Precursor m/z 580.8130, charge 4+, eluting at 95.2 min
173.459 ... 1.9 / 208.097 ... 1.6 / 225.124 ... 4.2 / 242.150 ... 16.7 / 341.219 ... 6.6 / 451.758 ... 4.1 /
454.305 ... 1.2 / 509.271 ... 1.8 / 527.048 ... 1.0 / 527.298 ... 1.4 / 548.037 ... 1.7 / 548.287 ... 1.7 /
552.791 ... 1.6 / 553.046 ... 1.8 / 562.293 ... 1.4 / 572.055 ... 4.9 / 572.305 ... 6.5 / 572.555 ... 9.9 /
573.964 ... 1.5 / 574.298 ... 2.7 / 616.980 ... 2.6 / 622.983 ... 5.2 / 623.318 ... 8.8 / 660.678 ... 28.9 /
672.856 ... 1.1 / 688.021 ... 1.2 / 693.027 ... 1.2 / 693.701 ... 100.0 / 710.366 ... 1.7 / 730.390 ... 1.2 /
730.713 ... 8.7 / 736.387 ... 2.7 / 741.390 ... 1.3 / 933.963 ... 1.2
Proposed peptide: LQVLEQQHVIDDLSLERER
Estimated probability: 99%
Could also be: nothing close
Mods: none; Chemical formula: C99H166N30O34; Error: +2.0 ppm; Matched intensity: 76%; Cleavages seen: 8 of 18; Organism: Mus musculus; Neutral mass: 2319.223 Da; Stretches of unproven order: E5-Q7, V9-D11, L13-R19
Fragment annotation: b2-NH3 (225.124); b2 (242.150); b3 (341.219); y7^2+ (451.758); b4 (454.305); y8^2+ (509.271); y15^3+ (622.983); y15^3+ isotope (623.318); y16^3+ (660.678); y11^2+ (672.856); y17^3+ (693.701); y18^3+ (736.387); y12^2+ (741.390); y15^2+ (933.963)

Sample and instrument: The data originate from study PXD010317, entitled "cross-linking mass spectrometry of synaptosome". Species sampled: Mus musculus. Sample details: run type: fraction series; strain: C57BL/6; material: cerebellum; extract: synaptosome fraction; treatment: DSSO cross-linking; fraction: SCX fraction 17. The protease here was trypsin. The mass spectrometer used was LTQ Orbitrap Elite, with CID as the fragmentation method.